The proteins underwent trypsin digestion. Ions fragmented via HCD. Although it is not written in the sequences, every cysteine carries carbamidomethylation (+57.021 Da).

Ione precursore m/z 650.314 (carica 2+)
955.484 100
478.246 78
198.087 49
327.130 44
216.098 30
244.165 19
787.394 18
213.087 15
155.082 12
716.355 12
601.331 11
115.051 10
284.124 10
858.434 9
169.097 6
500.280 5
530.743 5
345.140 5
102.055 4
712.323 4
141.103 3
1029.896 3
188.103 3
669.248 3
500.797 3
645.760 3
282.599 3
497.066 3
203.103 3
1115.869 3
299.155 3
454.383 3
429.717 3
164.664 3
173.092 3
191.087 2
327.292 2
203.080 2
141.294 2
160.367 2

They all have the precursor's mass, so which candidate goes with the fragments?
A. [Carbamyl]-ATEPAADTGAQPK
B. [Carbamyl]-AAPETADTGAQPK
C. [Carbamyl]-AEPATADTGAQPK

The peptide is [Carbamyl]-ATEPAADTGAQPK (A). Per candidate, the matched b and y ions number 12 for A, 6 for B and 6 for C.

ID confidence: almost certain, 99%
Fragment ions:
955.484 → y10
478.246 → y10++
198.087 → b2-H2O
327.130 → b3-H2O
216.098 → b2
244.165 → y2
787.394 → y8
716.355 → y7
601.331 → y6
115.051 → b1
858.434 → y9
169.097 → int PA
500.280 → y5
345.140 → b3
102.055 → imm E
141.103 → int PA-CO
188.103 → a2
429.717 → y9++